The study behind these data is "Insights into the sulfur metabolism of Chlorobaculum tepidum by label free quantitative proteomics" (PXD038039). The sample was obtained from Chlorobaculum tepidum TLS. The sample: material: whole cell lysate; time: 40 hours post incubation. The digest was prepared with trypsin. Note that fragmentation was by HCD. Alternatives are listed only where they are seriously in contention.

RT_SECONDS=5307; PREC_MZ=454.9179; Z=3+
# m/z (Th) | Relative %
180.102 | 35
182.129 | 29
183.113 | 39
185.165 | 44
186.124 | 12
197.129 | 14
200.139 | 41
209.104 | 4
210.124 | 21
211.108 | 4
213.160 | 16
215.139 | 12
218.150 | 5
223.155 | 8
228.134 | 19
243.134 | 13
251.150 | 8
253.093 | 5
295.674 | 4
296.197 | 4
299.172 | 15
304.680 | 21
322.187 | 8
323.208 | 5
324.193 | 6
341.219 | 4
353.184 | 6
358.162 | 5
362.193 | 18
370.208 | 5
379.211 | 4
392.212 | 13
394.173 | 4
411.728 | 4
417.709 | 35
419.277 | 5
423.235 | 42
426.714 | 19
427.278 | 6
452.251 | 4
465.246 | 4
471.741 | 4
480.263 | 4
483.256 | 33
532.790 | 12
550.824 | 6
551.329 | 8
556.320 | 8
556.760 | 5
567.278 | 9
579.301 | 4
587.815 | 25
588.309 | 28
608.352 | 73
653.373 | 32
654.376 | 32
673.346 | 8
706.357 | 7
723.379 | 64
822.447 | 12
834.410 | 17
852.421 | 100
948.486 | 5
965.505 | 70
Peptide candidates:
1. GIQVIEDGKTFR | confident
Mods: none; Molecular formula: C60H99N17O19; Backbone bonds with an ion: 8 of 11; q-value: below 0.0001; Source protein: Carbohydrate kinase, PfkB family (CT0976, Q8KDR9); Species: Chlorobaculum tepidum; Precursor neutral mass: 1361.732 Da
What each peak is:
322.187	y2
423.235	y3
551.329	y4
608.352	y5
304.680	y5^2
723.379	y6
362.193	y6^2
852.421	y7
426.714	y7^2
965.505	y8
483.256	y8^2
532.790	y9^2
299.172	b3
295.674	y5-H2O^2
706.357	y6-NH3
353.184	y6-H2O^2
834.410	y7-H2O
417.709	y7-H2O^2
948.486	y8-NH3
587.815	y10-H2O^2
588.309	y10-NH3^2
185.165	internal VI-CO
186.124	internal GK
200.139	internal QV-CO
213.160	internal VI
215.139	internal IE-CO
228.134	internal QV
243.134	internal IE
341.219	internal IQV
358.162	internal IED